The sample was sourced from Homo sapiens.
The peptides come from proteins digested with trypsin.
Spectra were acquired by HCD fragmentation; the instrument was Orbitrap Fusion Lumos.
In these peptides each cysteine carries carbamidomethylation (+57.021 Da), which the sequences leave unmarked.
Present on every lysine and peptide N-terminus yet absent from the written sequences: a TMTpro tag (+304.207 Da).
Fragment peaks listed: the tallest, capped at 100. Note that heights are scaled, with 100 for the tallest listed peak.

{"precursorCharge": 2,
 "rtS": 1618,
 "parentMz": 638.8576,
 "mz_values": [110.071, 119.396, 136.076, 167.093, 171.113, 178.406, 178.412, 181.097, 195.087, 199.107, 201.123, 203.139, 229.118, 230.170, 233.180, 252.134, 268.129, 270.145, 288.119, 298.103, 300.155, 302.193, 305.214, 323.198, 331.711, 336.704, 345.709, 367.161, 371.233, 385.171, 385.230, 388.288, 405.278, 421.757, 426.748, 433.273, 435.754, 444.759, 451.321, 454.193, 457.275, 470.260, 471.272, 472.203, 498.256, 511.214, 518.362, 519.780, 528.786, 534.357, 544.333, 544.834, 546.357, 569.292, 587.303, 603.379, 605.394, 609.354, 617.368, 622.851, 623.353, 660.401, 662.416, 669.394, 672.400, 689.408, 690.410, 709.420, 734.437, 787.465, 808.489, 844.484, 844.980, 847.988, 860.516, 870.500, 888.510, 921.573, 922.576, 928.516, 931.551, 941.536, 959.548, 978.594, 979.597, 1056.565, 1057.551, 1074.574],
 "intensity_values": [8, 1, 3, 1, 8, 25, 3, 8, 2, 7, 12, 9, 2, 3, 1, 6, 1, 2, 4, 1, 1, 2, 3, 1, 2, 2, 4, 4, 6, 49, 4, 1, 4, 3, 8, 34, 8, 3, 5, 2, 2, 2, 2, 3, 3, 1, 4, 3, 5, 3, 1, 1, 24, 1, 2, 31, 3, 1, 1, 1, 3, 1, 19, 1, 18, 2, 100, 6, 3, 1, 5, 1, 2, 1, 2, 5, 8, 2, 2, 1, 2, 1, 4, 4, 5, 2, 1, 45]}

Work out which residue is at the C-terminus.
A = alanine.

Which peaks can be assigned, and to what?
203.139 y2+
587.303 y6+
433.273 b1+
546.357 b2+
603.379 b3+
690.410 b4+
787.465 b5+
888.510 b6+
959.548 b7+
1074.574 b8+
300.155 y3-H2O+
569.292 y6-H2O+
672.400 b4-H2O+
870.500 b6-H2O+
941.536 b7-H2O+
1056.565 b8-H2O+
1057.551 b8-NH3+
405.278 a1+
518.362 a2+
662.416 a4+
860.516 a6+
931.551 a7+
171.113 int LG
181.097 int PT-H2O
199.107 int PT
201.123 int DL-CO
229.118 int DL
252.134 int PTA-H2O
270.145 int PTA
288.119 int TAD
385.171 int PTAD
498.256 int PTADL
305.214 whole tag

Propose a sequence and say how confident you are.
QLGSPTADLA (confidence 99%)
Looks chimeric with: QLYVLGHEAM[+15.9949]K (3+, m/z 638.37): y1+ 451.321, y3+ 669.394, b3+ 709.420, b4+ 808.489, b5+ 921.573, b6+ 978.594